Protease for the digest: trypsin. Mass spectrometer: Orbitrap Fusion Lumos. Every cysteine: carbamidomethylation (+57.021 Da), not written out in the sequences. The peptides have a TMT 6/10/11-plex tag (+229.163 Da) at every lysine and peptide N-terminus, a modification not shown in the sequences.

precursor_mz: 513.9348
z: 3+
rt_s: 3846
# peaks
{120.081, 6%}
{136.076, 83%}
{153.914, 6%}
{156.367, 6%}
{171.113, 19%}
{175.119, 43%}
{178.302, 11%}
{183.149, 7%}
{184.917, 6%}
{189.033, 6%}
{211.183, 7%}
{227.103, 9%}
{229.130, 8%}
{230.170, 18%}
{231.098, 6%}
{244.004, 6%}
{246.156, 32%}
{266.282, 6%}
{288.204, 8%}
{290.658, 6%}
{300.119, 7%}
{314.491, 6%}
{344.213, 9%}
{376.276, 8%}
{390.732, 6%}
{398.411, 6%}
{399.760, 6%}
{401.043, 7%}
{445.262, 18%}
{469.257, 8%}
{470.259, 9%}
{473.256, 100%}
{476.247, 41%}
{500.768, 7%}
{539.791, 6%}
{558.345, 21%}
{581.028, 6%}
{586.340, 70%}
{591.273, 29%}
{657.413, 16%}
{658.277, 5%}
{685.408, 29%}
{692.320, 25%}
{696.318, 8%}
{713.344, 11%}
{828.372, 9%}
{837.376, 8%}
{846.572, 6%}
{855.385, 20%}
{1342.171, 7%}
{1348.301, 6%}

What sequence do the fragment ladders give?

In neutral form, the 3+ precursor at m/z 513.9348 has a mass of 1538.783 Da.

y series, C-terminal residue first, counted from water plus a proton (19.018):
y1 175.119: +156.101 = R
y2 246.156: +71.037 = A
y4 476.247: +230.091 = a gap that fits E + T, or M + V (order open)
y5 591.273: +115.026 = D
y6 692.320: +101.047 = T
y7 855.385: +163.065 = Y
From the final y ion to the full peptide (MH+): 684.40 = an unassigned stretch

b-ion ladder, read starting at the N-terminus, from a single proton (1.007):
b? 344.213: +343.206 = a mass that would fit N, or G + G, after taking off the terminal +229.16
b? 473.256: +129.043 = E
b? 586.340: +113.084 = L/I
b? 685.408: +99.068 = V

Partial sequence: <343.206>ELVYTD<230.091>AR. L is written for L/I.

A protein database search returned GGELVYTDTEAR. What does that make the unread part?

343.206 Da is [+229.1629]-GG, whose residues add up to 343.206.
230.091 Da is TE, whose residues add up to 230.090.
Calculated mass 1538.778 Da; observed 1538.783 Da.

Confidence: confident
Peak labels: imm Y (136.076) | y1 (175.119) | y2-NH3 (229.130) | intact tag (230.170) | internal TE (231.098) | y2 (246.156) | b2 (344.213) | a3 (445.262) | b3 (473.256) | y4 (476.247) | a4 (558.345) | b4 (586.340) | y5 (591.273) | a5 (657.413) | b5 (685.408) | y6 (692.320) | y7-H2O (837.376) | y7 (855.385)